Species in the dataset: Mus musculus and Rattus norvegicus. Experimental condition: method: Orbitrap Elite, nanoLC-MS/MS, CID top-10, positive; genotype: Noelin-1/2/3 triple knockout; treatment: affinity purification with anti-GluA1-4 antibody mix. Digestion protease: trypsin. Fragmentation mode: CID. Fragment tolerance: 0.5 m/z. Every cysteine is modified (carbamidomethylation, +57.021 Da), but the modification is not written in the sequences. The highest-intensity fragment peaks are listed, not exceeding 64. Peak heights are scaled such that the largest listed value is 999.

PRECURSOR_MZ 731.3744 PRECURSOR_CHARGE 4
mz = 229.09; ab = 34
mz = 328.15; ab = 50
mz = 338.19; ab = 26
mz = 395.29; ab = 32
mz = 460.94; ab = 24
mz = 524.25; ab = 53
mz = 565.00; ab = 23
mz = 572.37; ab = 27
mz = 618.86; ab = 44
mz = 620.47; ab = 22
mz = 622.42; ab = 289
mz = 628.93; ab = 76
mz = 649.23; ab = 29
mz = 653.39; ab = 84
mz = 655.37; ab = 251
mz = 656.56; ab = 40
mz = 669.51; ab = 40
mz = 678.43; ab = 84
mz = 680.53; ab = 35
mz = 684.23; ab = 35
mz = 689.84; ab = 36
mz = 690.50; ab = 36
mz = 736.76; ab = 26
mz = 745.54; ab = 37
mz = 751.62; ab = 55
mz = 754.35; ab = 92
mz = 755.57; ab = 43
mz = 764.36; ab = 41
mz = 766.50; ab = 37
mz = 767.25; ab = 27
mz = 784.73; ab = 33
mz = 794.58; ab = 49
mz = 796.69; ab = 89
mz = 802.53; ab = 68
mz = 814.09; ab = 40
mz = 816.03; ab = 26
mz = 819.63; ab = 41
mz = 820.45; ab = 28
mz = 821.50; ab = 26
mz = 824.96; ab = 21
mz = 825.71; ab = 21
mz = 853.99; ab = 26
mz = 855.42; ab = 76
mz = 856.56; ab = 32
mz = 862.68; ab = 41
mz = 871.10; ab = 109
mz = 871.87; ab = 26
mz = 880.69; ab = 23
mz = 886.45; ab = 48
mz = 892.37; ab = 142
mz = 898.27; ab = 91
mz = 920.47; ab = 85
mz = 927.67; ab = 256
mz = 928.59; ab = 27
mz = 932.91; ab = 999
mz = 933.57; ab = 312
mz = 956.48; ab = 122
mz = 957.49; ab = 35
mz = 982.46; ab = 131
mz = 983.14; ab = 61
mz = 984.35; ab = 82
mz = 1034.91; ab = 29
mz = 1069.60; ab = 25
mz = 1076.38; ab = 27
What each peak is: 338.19: y2 +YR, 395.29: y3 +G, 524.25: y4 +E, 653.39: y5 +E, 754.35: y6 +T, 855.42: y7 +T, 956.48: y8 +T, 1069.60: y9 +L, 898.27: y16(2+), 328.15: b3 +VLD, 678.43: b12(2+), 814.09: b15(2+) +TAV, 871.10: b16(2+) +N, 927.67: b17(2+) +I, 984.35: b18(2+) +L, 982.46: y17-NH3(2+) or y17-H2O(2+), 856.56: y7 iso1, 957.49: y8 iso1
Proposed peptide: VLDTAAEKNWQVTAVNILTTTEEGYR
Confidence: confident
Calculated monoisotopic mass: 2921.4771 Da
Cleavages seen: 13 of 25
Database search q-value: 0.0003
Neutral mass: 2921.468 Da